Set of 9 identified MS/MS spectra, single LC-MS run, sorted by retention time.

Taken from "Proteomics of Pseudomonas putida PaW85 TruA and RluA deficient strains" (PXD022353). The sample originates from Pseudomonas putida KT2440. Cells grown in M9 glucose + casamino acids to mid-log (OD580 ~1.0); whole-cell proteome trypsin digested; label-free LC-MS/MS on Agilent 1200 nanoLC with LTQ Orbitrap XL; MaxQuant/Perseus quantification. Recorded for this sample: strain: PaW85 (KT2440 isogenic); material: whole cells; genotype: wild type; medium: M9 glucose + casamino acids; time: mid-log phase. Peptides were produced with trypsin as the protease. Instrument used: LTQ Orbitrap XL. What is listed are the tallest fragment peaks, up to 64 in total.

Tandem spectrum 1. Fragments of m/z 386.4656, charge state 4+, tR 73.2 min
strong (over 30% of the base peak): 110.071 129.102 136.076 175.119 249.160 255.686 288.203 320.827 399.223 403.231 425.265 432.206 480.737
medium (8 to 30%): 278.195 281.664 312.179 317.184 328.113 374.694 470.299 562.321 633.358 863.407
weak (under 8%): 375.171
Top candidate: VKELIPDDAHLHR
Confidence in the match: 99%
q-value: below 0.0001
Protein: Urocanate hydratase (hutU, Q88CZ6)
Fragment ions: y(1) 175.119, y(2) 312.179, y(3) 425.265, y(4) 562.321, y(4)^2 281.664, y(5) 633.358, y(5)^2 317.184, y(6)^2 374.694, y(7) 863.407, y(7)^2 432.206, y(8)^2 480.737, y(8)^3 320.827, b(4) 470.299, int. PDD 328.113, Imm-H 110.071

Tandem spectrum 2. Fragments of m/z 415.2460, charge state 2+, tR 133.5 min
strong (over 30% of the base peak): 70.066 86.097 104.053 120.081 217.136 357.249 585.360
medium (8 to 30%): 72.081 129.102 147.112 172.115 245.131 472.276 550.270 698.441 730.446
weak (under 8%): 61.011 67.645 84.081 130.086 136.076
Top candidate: MLIDPLK
Confidence in the match: 99%
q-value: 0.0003
Protein: Hydrolase, isochorismatase family (PP_3806, Q88GB8)
Fragment ions: y(1) 147.112, y(3) 357.249, y(4) 472.276, y(5) 585.360, y(6) 698.441, b(2) 245.131, y(1)-H2O 129.102, y(1)-NH3 130.086, a(2) 217.136, Imm-P 70.066, Imm-K-NH3 84.081, Imm-L/I 86.097, Imm-M 104.053

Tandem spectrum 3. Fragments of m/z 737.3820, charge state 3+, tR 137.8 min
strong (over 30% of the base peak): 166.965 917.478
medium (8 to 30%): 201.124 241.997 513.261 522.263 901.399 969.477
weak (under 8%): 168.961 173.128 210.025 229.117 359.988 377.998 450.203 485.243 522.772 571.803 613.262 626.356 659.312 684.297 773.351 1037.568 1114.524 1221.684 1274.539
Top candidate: EVIGIHAHADVVPVNPDNWK
Confidence in the match: 90%
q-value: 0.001
Protein: Dipeptidase (PP_0203, Q88RC9)
Fragment ions: y(5) 659.312, y(6) 773.351, y(8) 969.477, y(8)^2 485.243, b(2) 229.117, b(10)^2 522.263, b(11)^2 571.803, b(10)-H2O^2 513.261, a(2) 201.124

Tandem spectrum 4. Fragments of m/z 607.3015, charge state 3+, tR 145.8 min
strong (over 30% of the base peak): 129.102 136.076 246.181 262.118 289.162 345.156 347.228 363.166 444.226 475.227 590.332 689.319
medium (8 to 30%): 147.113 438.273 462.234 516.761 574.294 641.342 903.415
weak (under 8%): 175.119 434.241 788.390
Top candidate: YDKLHLFDVDVADNR
Confidence in the match: 99%
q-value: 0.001
Protein: Carbon-nitrogen hydrolase family protein (PP_0939, Q88PB1)
Fragment ions: y(1) 175.119, y(2) 289.162, y(4) 475.227, y(5) 574.294, y(6) 689.319, y(7) 788.390, y(8) 903.415, b(8)^2 516.761, Imm-Y 136.076

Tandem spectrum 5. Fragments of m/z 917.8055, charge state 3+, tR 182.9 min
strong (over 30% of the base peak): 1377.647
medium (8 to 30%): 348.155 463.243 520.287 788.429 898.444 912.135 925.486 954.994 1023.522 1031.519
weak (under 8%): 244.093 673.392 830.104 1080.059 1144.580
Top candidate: YTTVQLHIVAESENQLHDINSALR
Confidence in the match: 90%
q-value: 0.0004
Protein: UPF0250 protein PP_4802 (PP_4802, Q88DM3)
Fragment ions: y(6) 673.392, y(7) 788.429, y(8) 925.486, y(8)^2 463.243, y(16)^2 898.444, y(17)^2 954.994, y(18)^2 1023.522, y(19)^2 1080.059, b(3)-H2O 348.155, b(20)-H2O^2 1144.580, p-NH3^3 912.135, int. EN 244.093

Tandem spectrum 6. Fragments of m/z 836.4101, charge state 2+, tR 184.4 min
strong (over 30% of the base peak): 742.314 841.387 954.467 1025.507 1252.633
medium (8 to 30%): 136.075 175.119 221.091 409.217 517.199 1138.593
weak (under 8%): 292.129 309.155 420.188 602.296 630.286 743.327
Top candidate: YGAQNLALVSMDSFR
Confidence in the match: 85%
Also possible: YGAQNIALVSMDSFR, 15%
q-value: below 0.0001
Fragment ions (best match): y(1) 175.119, y(3) 409.217, y(6) 742.314, y(7) 841.387, y(8) 954.467, y(9) 1025.507, y(10) 1138.593, y(11) 1252.633, b(2) 221.091, b(3) 292.129, b(4) 420.188, b(5)-NH3 517.199, b(6)-NH3 630.286, Imm-Y 136.075

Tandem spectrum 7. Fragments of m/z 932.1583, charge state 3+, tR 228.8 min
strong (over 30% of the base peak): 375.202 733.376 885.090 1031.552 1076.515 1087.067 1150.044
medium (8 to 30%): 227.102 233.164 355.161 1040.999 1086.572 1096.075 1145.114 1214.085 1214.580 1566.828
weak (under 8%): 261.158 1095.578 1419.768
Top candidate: LFNMVQPDLAVFGEKDYQQLAVIR
Confidence in the match: 90%
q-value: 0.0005
Protein: Pantothenate synthetase (panC, Q88DW8)
Fragment ions: y(12) 1419.768, y(13) 1566.828, y(18)^2 1031.552, y(19)^2 1095.578, y(20)^2 1145.114, b(2) 261.158, b(3) 375.202, b(6) 733.376, y(19)-H2O^2 1086.572, y(19)-NH3^2 1087.067, a(2) 233.164, y(19)^2 13C 1096.075

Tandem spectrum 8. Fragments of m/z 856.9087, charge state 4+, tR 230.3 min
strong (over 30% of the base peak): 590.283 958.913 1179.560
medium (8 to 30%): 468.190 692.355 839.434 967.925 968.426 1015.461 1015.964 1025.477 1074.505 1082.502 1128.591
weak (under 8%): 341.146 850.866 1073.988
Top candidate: AYSMVSAPHDEHLDFFSIVVPGGEFTSELSR
Confidence in the match: 90%
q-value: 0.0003
Protein: ferredoxin--NADP(+) reductase (fpr-II, Q88E22)
Fragment ions: y(6) 692.355, y(7) 839.434, y(9) 1025.477, y(10) 1082.502, y(11) 1179.560, y(11)^2 590.283, b(15)^2 850.866, b(17)^2 967.925, b(19)^2 1073.988, b(17)-H2O^2 958.913, b(18)-H2O^2 1015.461, int. PGGE 341.146, b(17)^2 13C 968.426, b(18)-H2O^2 13C 1015.964

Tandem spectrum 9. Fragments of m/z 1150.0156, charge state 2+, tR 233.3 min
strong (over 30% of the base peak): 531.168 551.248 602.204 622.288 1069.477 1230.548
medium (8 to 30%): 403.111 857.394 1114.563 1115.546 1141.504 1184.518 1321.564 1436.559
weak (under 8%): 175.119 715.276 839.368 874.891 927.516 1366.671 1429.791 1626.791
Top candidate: [Gln->pyro-Glu]-QLYYALQDHDPDFQEMFR
Confidence in the match: 90%
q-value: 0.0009
Protein: endopeptidase La (PP_0680, Q88Q18)
Fragment ions: y(1) 175.119, y(6) 857.394, y(8) 1069.477, y(9) 1184.518, y(10) 1321.564, y(13)^2 839.368, y(14)^2 874.891, b(4) 551.248, b(5) 622.288, b(10) 1230.548, p-NH3^2 1141.504